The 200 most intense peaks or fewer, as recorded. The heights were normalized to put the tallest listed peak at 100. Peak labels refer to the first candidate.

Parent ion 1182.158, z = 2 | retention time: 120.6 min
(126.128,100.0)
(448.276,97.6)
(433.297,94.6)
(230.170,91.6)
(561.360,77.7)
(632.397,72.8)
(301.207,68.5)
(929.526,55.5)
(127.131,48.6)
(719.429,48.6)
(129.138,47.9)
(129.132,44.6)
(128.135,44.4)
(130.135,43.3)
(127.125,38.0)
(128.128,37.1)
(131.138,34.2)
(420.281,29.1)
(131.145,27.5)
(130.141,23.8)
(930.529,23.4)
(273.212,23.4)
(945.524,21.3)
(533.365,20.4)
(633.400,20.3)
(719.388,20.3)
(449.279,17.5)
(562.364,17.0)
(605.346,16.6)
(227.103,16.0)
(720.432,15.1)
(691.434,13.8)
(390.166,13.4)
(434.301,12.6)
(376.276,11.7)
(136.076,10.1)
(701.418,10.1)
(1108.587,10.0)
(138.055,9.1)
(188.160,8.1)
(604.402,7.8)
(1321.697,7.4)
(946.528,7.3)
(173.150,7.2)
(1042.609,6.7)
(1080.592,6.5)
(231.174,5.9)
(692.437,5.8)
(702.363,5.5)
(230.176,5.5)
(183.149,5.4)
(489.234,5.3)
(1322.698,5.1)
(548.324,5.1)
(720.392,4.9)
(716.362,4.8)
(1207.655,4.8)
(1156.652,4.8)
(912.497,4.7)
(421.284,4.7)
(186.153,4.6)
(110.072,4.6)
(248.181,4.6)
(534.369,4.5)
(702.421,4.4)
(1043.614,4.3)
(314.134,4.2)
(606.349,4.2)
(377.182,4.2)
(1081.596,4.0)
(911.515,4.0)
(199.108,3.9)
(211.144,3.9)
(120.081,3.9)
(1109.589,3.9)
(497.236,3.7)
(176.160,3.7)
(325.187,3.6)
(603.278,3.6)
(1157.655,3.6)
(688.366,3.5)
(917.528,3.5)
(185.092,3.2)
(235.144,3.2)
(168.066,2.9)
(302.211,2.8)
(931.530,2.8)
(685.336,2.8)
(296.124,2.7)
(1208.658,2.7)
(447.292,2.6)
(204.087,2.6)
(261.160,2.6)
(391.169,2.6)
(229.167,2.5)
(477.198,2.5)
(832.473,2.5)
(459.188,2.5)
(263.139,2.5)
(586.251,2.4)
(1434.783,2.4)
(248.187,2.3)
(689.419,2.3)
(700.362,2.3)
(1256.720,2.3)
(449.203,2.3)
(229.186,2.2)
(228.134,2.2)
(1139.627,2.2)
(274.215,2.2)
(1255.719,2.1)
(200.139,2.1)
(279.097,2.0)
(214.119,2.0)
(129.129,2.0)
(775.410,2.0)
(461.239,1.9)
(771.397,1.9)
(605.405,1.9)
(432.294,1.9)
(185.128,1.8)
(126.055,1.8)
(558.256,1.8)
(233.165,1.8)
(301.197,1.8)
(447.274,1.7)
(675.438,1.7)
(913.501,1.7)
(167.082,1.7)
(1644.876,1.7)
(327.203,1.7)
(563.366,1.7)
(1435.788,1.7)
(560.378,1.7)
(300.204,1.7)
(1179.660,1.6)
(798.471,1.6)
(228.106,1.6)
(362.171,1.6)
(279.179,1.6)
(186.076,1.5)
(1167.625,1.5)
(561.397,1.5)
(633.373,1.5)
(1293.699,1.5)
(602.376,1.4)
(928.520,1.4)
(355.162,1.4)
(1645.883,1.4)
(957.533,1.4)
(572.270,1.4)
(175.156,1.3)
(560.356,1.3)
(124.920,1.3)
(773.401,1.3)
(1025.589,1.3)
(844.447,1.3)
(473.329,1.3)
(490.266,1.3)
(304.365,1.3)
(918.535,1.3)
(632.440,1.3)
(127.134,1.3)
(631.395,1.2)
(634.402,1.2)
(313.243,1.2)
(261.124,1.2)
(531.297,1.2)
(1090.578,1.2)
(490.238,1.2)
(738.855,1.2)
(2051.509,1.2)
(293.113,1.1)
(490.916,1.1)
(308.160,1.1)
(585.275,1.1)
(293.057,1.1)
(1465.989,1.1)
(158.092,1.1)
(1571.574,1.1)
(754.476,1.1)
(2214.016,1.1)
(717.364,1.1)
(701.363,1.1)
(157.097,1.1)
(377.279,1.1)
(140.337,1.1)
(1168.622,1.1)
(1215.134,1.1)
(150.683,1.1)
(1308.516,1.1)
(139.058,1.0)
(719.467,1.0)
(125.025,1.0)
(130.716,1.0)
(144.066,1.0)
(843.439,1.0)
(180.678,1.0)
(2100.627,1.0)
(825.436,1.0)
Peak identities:
- 376.276: y1 +K(tmt)
- 433.297: y2 +G
- 548.324: y3 +N(deam)
- 605.346: y4 +G
- 719.388: y5 +N
- 832.473: y6 +I
- 929.526: y7 +P
- 1042.609: y8 +L
- 1156.652: y9 +N
- 1255.719: y10 +V
- 1644.876: y13 +PEY
- 301.207: b1 +(tmt)-A
- 448.276: b2 +F
- 561.360: b3 +L
- 632.397: b4 +A
- 719.429: b5 +S
- 945.524: b7 +PE
- 1108.587: b8 +Y
- 1207.655: b9 +V
- 1321.697: b10 +N
- 1434.783: b11 +L
- 531.297: y3-NH3
- 702.363: y5-NH3
- 912.497: y7-NH3
- 1025.589: y8-NH3
- 1139.627: y9-NH3
- 701.418: b5-H2O
- 798.471: b6-H2O
- 1090.578: b8-H2O
- 273.212: a1
- 420.281: a2
- 533.365: a3
- 604.402: a4
- 691.434: a5
- 917.528: a7
- 1080.592: a8
- 1179.660: a9
- 1293.699: a10
- 157.097: int. SP-CO
- 167.082: int. SP-H2O
- 183.149: int. LP-CO
- 185.092: int. SP
- 185.128: int. LA
- 199.108: int. PE-CO
- 200.139: int. NL-CO
- 211.144: int. LP
- 214.119: int. VN
- 227.103: int. PE
- 228.134: int. NL
- 233.165: int. FL-CO
- 235.144: int. YV-CO
- 261.160: int. FL
- 263.139: int. YV
- 293.113: int. EY
- 296.124: int. SPE-H2O
- 314.134: int. SPE
- 325.187: int. NLP
- 327.203: int. VNL
- 377.182: int. YVN
- 390.166: int. PEY
- 477.198: int. SPEY
- 489.234: int. PEYV
- 490.266: int. YVNL
- 497.236: int. PINGN(deam)
- 603.278: int. PEYVN
- 716.362: int. PEYVNL
- 120.081: imm F
- 136.076: imm Y
- 230.170: whole tag
- 126.128: tag reporter
- 127.125: tag reporter
- 127.131: tag reporter
- 127.134: tag reporter
- 128.128: tag reporter
- 128.135: tag reporter
- 129.129: tag reporter
- 129.132: tag reporter
- 129.138: tag reporter
- 130.135: tag reporter
- 130.141: tag reporter
- 131.138: tag reporter
- 131.145: tag reporter
- 228.106: int. PE iso1
- 231.174: whole tag iso1
- 274.215: a1 iso1
- 302.211: b1 iso1
- 377.279: y1 iso1
- 391.169: int. PEY iso1
- 421.284: a2 iso1
- 434.301: y2 iso1
- 449.279: b2 iso1
- 490.238: int. PEYV iso1
- 534.369: a3 iso1
- 562.364: b3 iso1
- 563.366: b3 iso2
- 605.405: a4 iso1
- 606.349: y4 iso1
- 633.400: b4 iso1
- 634.402: b4 iso2
- 692.437: a5 iso1
- 702.421: b5-H2O iso1
- 717.364: int. PEYVNL iso1
- 720.392: y5 iso1
- 720.432: b5 iso1
- 913.501: y7-NH3 iso1
- 918.535: a7 iso1
- 930.529: y7 iso1
- 931.530: y7 iso2
- 946.528: b7 iso1
- 1043.614: y8 iso1
- 1081.596: a8 iso1
- 1109.589: b8 iso1
- 1157.655: y9 iso1
- 1208.658: b9 iso1
- 1256.720: y10 iso1
- 1322.698: b10 iso1
- 1435.788: b11 iso1
- 1645.883: y13 iso1
Top hit: (tmt)-AFLASPEYVNLPINGN(deam)GK(tmt)
Probability correct: 99%
Elemental formula: C103[13C]8H173N23[15N]2O31 | Bond coverage: 16 of 17 | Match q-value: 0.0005 | Residues whose order the peaks leave open: P6-E7

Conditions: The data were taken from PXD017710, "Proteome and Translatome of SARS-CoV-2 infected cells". Species of origin: Homo sapiens. Conditions of this sample: run type: fraction series; material: cells; fraction: 6. Cleavage enzyme: trypsin. MS/MS on Q Exactive HF, fragmentation by HCD.